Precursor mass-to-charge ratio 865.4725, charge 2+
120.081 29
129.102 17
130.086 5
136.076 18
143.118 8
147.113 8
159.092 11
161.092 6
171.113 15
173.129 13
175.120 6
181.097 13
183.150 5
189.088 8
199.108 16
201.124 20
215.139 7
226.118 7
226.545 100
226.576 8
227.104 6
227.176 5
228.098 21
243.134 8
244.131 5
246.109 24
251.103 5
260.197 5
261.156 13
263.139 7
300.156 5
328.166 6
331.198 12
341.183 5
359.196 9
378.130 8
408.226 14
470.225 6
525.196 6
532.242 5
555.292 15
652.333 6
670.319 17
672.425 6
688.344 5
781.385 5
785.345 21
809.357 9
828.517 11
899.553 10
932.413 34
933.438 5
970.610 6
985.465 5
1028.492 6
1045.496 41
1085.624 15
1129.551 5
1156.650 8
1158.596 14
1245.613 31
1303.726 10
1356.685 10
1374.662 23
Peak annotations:
imm. F: 120.081
y1-18: 129.102
y1-17: 130.086
y1: 147.113
a2: 201.124
y2: 260.197
y6: 672.425
y8: 828.517
y9: 899.553
y10: 970.610
y11: 1085.624
b12: 1129.551
y12: 1156.650
y13: 1303.726
Candidates:
* DIPTFADAAGVADLIIK: confident, 99%
Modifications: none; Intensity explained: 19%; Cleavages seen: 10 of 16; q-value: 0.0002; Source protein: ATP synthase subunit gamma, mitochondrial (FOMPIDRAFT_1022554, S8FYH9); Protein positions: 159-175; Order not fixed by the main ion series: D1-T4, G10-V11, D13-I15

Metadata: Sample source (organism): Fomitopsis pinicola. Peptides were generated by digestion with trypsin. Spectrometer: Orbitrap Exploris 480.